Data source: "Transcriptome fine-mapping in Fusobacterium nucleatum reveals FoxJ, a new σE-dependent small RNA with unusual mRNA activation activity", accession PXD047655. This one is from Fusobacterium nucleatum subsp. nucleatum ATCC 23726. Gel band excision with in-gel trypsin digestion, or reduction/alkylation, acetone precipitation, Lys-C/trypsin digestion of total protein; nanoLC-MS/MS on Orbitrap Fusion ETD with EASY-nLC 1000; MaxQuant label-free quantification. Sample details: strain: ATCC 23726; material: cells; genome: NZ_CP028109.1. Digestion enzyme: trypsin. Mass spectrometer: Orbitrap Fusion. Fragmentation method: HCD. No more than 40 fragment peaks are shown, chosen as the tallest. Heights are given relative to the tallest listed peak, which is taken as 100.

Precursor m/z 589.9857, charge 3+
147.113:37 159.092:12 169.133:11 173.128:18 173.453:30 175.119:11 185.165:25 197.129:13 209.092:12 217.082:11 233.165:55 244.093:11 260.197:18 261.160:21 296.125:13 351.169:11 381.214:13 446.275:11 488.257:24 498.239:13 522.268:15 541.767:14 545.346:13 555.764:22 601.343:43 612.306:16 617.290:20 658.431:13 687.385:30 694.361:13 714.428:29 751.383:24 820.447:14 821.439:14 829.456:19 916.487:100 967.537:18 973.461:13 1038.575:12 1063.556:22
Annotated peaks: 147.113 -> y1 +K, 260.197 -> y2 +L, 446.275 -> y3 +W, 545.346 -> y4 +V, 658.431 -> y5 +L, 967.537 -> y8 +N[+0.9840]GH, 1038.575 -> y9 +A, 617.290 -> b6, 973.461 -> b10, 555.764 -> b11++ +H, 612.306 -> b12++ +L, 244.093 -> AN[+0.9840]G internal, 159.092 -> Imm-W
Proposed peptide: KTGNSELAN[+0.9840]GHLVWLK
Assignment confidence: secure
Molecular formula: C79H126N22O24
Calculated mass: 1766.9315 Da
Mass error: +2.1 ppm
Explained intensity: 26%
Bonds covered: 9 of 15
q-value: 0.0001